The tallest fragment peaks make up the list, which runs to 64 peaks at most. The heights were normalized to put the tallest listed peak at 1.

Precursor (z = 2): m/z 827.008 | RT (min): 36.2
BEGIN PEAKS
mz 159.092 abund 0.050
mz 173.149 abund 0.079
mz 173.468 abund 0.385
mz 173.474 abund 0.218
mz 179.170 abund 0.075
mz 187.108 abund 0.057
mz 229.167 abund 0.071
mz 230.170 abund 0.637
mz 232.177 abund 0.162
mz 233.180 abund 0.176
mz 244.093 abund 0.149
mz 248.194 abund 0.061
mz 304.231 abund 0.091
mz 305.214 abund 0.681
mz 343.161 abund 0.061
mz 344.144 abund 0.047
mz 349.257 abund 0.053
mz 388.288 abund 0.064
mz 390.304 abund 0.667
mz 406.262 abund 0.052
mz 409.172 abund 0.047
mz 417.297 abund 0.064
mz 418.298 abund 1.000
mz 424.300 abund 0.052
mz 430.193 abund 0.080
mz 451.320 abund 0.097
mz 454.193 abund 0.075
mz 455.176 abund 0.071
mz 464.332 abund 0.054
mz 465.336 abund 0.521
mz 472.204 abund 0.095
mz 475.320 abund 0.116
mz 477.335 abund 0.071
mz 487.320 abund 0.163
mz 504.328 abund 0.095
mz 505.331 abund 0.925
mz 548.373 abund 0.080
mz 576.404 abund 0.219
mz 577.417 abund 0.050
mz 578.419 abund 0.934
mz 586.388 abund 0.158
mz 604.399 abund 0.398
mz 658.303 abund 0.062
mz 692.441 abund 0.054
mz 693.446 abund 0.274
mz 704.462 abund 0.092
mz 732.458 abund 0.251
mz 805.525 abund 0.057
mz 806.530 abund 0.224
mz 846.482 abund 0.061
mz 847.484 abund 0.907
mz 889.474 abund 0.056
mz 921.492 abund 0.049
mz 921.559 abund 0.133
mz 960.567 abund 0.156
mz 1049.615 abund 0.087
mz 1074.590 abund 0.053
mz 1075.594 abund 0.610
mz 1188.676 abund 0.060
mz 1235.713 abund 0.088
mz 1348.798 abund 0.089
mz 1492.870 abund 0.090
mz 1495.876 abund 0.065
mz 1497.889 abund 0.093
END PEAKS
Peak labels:
418.298  b1
505.331  y2-NH3
305.214  intact tag
390.304  a1
475.320  b2
451.320  y1
1235.713  y9
846.482  b5
Suggested sequence: [+304.2054]-LGEELTAIAK[+304.2054] (99%)
Modified residues: an iTRAQ 8-plex tag on the N-terminus and an iTRAQ 8-plex tag on K10
Calculated mass: 1651.9970 Da
Share of listed intensity explained: 28%
Observed mass: 1652.001 Da
Order taken from the database: E3-L5, T6-A9

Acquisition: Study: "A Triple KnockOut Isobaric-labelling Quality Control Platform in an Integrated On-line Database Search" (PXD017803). Source organism: Saccharomyces cerevisiae. Digest: trypsin. Fragmentation type: HCD.